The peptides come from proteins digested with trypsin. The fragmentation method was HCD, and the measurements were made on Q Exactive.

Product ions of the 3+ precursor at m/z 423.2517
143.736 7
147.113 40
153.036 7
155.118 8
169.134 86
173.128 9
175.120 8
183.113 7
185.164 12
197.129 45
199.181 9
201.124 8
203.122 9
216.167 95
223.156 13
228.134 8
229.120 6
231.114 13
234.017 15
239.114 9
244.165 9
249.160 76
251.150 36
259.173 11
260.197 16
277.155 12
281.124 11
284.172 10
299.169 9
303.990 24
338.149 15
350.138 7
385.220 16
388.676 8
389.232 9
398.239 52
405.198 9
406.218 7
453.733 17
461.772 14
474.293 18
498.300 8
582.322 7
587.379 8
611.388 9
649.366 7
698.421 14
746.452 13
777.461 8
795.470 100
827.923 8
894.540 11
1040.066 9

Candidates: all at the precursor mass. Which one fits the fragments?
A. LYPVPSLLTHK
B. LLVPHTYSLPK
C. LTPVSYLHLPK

Candidate A.

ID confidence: confident, 99%
Assignments: 147.11 y1 | 284.17 y2 | 385.22 y3 | 498.30 y4 | 611.39 y5 | 698.42 y6 | 795.47 y7 | 398.24 y7^2 | 894.54 y8 | 277.16 b2 | 777.46 y7-H2O | 389.23 y7-H2O^2 | 249.16 a2 | 649.37 internal PSLLTH